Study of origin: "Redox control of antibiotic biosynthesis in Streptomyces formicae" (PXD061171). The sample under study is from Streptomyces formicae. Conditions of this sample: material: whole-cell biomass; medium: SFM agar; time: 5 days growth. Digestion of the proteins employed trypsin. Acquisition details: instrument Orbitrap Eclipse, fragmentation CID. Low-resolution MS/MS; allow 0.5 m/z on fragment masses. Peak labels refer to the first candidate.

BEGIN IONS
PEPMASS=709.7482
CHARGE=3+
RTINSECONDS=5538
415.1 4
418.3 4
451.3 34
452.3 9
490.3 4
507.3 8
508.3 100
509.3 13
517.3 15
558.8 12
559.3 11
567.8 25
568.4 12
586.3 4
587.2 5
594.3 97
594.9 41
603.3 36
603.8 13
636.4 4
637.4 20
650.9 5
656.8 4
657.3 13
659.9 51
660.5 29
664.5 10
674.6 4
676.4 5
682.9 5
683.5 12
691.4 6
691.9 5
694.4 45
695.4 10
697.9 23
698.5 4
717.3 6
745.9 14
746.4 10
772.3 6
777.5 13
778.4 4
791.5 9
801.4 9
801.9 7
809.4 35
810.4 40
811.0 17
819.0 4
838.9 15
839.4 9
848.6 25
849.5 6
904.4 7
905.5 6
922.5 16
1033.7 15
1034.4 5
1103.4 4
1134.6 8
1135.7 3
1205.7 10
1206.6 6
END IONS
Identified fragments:
y2+	508.3
b9-H2O++	594.3
b10++	659.9
y4+	694.4
b13++	810.4
b9++	603.3
y5+	809.4
y1+	451.3
b5+	848.6
b8++	567.8
y3+	637.4
y6+	922.5
b2+ or b7++	517.3
b7+	1033.7
b14++	838.9
b12++	745.9
y2+ 13C	509.3
b4+	777.5
b8-H2O++	558.8
y4+ 13C	695.4
b9+	1205.7
b3+	664.5
b13-H2O++	801.4
y1+ 13C	452.3
y5-H2O+	791.5
b8+	1134.6
y6-H2O+	904.4
b11++	717.3
b9+ 13C	1206.6
b5+ 13C	849.5
b10-H2O++	650.9
b4+ 13C	778.4
a3+	636.4
b1+	418.3
y2-H2O+	490.3
b8+ 13C	1135.7
Leading candidate: [TMTpro]-LVFLAGQTALDGEGK[TMTpro] - 99%
Monoisotopic mass: 2126.2233 Da
Error: -0.2 ppm
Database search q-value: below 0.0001
Species: Streptomyces formicae
Stretches of unproven order: V2-F3, G6-Q7